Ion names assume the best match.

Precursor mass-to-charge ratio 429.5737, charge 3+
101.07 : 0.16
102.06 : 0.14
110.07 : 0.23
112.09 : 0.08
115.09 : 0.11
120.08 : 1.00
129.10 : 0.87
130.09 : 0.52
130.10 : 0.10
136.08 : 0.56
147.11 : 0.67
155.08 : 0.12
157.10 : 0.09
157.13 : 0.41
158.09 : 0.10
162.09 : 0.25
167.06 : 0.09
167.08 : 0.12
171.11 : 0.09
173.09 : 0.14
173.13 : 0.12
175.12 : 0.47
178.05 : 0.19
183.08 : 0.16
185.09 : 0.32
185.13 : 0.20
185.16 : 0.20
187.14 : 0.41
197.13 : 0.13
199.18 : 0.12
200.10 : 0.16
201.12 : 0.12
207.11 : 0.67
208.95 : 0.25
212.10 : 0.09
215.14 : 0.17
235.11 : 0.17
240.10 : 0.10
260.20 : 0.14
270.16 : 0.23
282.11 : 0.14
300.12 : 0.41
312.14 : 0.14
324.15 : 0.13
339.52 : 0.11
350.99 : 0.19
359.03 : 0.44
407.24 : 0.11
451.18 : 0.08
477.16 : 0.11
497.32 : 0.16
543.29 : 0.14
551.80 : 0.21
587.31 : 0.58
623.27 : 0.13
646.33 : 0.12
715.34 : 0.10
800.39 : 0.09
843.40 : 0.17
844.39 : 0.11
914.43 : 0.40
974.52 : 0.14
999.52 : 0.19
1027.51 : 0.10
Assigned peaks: 147.11 y1 +K; 260.20 y2 +I; 974.52 y8; 551.80 y9++ +Q; 587.31 y10++ +A; 185.13 b2 +IA; 1027.51 b9; 129.10 y1-H2O; 130.09 y1-NH3; 543.29 y9-NH3++; 157.13 a2; 999.52 a9; 101.07 Imm-Q; 102.06 Imm-E; 112.09 Imm-R-NH3
Top hit: IAQSLRDENIK
Probability: 99%
Alternative assignments: nothing close
Elemental formula: C54H95N17O19
Monoisotopic mass: 1285.6990 Da
Matched intensity: 31%
Backbone bonds with an ion: 5 of 10
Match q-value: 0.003
Precursor neutral mass: 1285.699 Da
Order taken from the database: S4-N9

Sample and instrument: The origin of the sample is Drosophila melanogaster. Enzymatic digestion was performed using trypsin. Note that the data were acquired on Q Exactive with HCD fragmentation.